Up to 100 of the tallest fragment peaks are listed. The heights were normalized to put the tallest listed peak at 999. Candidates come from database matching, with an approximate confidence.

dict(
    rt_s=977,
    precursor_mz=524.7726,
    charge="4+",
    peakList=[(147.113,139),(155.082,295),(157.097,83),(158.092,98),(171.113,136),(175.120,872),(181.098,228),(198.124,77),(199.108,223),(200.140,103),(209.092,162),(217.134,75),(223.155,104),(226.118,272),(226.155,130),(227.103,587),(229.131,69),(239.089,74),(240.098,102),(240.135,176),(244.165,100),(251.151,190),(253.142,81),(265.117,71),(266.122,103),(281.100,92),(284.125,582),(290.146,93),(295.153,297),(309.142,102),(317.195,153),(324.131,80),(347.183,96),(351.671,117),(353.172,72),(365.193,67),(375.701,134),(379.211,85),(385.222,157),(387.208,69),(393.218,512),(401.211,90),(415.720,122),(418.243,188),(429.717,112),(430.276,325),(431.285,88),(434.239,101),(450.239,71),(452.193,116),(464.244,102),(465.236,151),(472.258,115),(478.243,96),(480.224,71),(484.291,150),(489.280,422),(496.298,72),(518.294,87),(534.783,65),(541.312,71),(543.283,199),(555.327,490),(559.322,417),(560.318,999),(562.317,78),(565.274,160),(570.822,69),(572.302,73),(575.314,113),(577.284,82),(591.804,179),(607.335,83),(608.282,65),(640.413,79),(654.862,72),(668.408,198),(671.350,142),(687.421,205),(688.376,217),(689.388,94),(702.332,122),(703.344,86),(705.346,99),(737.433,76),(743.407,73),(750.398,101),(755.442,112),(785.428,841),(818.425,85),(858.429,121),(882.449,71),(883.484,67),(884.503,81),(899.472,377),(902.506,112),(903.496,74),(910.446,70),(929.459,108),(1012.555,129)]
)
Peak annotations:
175.120	y1
290.146	y2
418.243	y3
489.280	y4
560.318	y5
688.376	y6
785.428	y7
393.218	y7^2
899.472	y8
450.239	y8^2
1012.555	y9
575.314	y10^2
227.103	b2
284.125	b3
158.092	y1-17
401.211	y3-17
671.350	y6-17
882.449	y8-17
209.092	b2-18
199.108	a2
155.082	int. PG
157.097	int. GV
198.124	int. PQ-28
200.140	int. AK
223.155	int. LH-28
226.118	int. PQ
251.151	int. LH
324.131	int. GEH
365.193	int. HIN
379.211	int. HQL
452.193	int. GEHQ
Rank 1: [Formyl]-TPGVGEHQLHINPQAAKDR - 0.85
Elemental formula: C89H142N30O29; Theoretical neutral mass: 2095.0559 Da; Precursor mass error: +2.6 ppm; Share of listed intensity explained: 49%; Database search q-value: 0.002

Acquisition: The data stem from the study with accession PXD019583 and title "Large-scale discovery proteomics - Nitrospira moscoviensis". The sample was taken from Nitrospira moscoviensis. Proteolysis was carried out with trypsin. Tandem mass spectra were obtained on Q Exactive.